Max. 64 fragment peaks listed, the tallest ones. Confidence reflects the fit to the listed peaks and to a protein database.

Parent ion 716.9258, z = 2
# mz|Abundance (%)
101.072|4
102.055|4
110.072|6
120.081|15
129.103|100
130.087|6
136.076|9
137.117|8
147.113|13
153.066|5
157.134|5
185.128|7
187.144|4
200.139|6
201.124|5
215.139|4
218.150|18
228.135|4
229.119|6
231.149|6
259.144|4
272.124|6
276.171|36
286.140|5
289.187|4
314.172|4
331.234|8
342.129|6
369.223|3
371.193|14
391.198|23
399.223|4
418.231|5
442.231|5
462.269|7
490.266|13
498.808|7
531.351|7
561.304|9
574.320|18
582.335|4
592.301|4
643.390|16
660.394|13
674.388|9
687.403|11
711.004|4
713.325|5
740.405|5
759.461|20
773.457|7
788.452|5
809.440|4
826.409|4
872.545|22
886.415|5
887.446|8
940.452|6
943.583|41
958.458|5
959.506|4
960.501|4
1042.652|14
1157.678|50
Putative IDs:
  FKDVALVETVIAK | very strong
Modifications: none
Formula: C67H113N15O19
Calculated mass: 1431.8337 Da
Error: +2.3 ppm
Share of listed intensity explained: 71%
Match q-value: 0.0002
Observed mass: 1431.837 Da
Order not fixed by the main ion series: T9-V10
Peak labels: y1-H2O (129.103); y11 (1157.678); y9 (943.583); b2 (276.171); b3 (391.198); y8 (872.545); y7 (759.461); y2 (218.150); y12(2+) (643.390); imm(F) (120.081); y10 (1042.652); y6 (660.394); y1 (147.113); b4 (490.266); b5 (561.304); b6 (674.388); y3 (331.234); y5 (531.351); int AL (185.128); a4 (462.269); b7 (773.457); y1-NH3 (130.087); y2-H2O (200.139); int VE (229.119); y2-NH3 (201.124); int DVA (286.140); int AL-CO (157.134); b2-NH3 (259.144); imm(E) (102.055); int DVAL (399.223)

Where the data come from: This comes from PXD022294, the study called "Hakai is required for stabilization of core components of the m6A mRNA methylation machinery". Sample species: Drosophila melanogaster. Recorded for this sample: strain: S2R+; material: cells; silac mix: Hakai knockdown (heavy) vs lacZ control knockdown (light), forward. Enzyme: trypsin. Spectra were acquired by HCD fragmentation; the instrument was Q Exactive Plus.